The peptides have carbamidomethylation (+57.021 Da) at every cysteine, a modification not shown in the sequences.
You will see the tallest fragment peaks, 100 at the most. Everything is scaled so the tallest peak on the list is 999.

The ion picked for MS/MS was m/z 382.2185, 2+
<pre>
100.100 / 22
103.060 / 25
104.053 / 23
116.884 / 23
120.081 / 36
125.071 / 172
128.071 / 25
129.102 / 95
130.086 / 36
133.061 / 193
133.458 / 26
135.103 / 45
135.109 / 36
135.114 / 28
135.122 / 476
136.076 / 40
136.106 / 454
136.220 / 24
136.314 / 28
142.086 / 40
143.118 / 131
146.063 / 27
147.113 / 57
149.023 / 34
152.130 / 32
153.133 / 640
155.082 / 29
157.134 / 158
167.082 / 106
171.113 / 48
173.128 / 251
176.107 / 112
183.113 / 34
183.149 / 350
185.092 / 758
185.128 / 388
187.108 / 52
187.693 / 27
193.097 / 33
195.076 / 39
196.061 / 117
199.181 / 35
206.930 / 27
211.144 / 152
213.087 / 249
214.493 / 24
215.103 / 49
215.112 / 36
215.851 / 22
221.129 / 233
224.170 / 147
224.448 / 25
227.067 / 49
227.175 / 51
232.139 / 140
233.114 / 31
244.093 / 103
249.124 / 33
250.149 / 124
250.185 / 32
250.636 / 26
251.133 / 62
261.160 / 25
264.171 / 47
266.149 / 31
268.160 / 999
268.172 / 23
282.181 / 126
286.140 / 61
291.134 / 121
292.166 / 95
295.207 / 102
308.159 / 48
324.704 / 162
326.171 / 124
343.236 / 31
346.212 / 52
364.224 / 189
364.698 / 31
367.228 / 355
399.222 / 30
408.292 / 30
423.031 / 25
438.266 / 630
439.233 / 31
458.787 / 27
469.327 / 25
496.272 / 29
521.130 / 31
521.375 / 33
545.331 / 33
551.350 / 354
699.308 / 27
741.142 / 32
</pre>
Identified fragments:
268.160: y(2)
185.092: a(2)
153.133: y(1)
438.266: y(4)
135.122: y(1)-H2O
136.106: y(1)-NH3
185.128: int(LA)
367.228: y(3)
551.350: y(5)
183.149: int(PL-CO)
213.087: b(2)
324.704: y(6)^2
157.134: int(LA-CO)
211.144: int(PL)
143.118: int(AV-CO)
282.181: int(PLA)
326.171: b(3)
250.149: y(2)-H2O
251.133: y(2)-NH3
286.140: int(AVD)
187.108: int(VD-CO)
215.103: int(VD)
171.113: int(AV)
308.159: b(3)-H2O
195.076: b(2)-H2O
399.222: int(LAVD)
496.272: b(5)
Call: DPLAVDK(+6.02)
Estimated probability: 99%
Modifications: a heavy SILAC label on K7
Formula: C27[13C]6H56N8O12
Cleavages seen: 6 of 6
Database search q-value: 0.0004
Protein: Protein S100-A10 (S100a10, P08207)
Organism: Mus musculus
Observed mass: 762.422 Da
Order taken from the database: none

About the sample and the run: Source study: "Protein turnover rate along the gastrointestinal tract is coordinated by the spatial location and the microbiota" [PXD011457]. Source organism: Mus musculus. Recorded for this sample: treatment: germ-free. Proteins were cut into peptides with trypsin. Fragmentation: HCD.